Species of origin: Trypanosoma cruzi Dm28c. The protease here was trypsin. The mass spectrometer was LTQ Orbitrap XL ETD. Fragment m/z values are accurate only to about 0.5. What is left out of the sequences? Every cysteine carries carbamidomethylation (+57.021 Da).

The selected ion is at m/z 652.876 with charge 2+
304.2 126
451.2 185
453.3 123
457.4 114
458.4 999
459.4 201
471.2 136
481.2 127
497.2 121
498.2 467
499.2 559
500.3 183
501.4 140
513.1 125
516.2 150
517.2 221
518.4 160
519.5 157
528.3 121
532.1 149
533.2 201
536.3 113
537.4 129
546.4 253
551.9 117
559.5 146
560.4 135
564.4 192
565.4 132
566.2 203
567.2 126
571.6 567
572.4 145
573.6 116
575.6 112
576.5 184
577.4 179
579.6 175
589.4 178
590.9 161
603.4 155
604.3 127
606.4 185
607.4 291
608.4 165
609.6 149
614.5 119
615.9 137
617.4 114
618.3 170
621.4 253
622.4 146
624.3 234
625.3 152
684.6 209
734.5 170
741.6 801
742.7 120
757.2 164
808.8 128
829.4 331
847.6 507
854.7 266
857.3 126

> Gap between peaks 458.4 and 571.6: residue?
The spacing comes out at 113.2. That corresponds to leucine or isoleucine (L/I), residue mass 113.1.

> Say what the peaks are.
b3-H2O = 304.2, b4 = 451.2, y4 = 458.4, y4 13C = 459.4, a5 = 536.3, b5-H2O = 546.4, b5 = 564.4, y5 = 571.6, y5 13C = 572.4, b6-H2O = 603.4, b6 = 621.4, y6 = 684.6, b7 = 734.5, y7 = 741.6, y7 13C = 742.7, b8 = 847.6, y8 = 854.7

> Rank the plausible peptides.
GTYEIGLIPLTK (99%)

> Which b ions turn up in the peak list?
b4, b5, b6, b7 and b8.

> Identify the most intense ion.
It is y4 at m/z 458.4: the last 4 residues (PLTK), charge 1+.